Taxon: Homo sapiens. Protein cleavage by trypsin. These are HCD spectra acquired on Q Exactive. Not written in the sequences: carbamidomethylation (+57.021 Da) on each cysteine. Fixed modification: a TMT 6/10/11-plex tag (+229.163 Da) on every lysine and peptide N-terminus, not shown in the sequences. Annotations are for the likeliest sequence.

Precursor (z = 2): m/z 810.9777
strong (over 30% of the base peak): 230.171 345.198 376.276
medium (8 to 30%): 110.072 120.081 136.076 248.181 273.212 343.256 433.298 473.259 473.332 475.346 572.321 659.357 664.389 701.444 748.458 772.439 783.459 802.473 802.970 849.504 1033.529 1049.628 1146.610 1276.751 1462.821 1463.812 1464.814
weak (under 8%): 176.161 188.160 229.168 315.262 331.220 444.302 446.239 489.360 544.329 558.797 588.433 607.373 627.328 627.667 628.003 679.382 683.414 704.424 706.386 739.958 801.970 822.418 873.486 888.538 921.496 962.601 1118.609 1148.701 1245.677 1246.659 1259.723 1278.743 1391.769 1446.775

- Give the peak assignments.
    376.28 y1 +K
  475.35 y2 +V
  588.43 y3 +L
  748.46 y4 +C
  849.50 y5 +T
  962.60 y6 +L
  1049.63 y7 +S
  1148.70 y8 +V
  1276.75 y9 +Q
  345.20 b1 +N[+0.9840]
  473.26 b2 +Q
  572.32 b3 +V
  659.36 b4 +S
  772.44 b5 +L
  873.49 b6 +T
  1033.53 b7 +C
  1146.61 b8 +L
  1245.68 b9 +V
  1259.72 y9-NH3
  544.33 a3
  1118.61 a8
  801.97 prec-H2O++
  802.47 prec-NH3++
  230.17 cleaved tag
  802.97 prec-NH3++ iso1

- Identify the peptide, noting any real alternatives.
  N[+0.9840]QVSLTCLVK (0.99)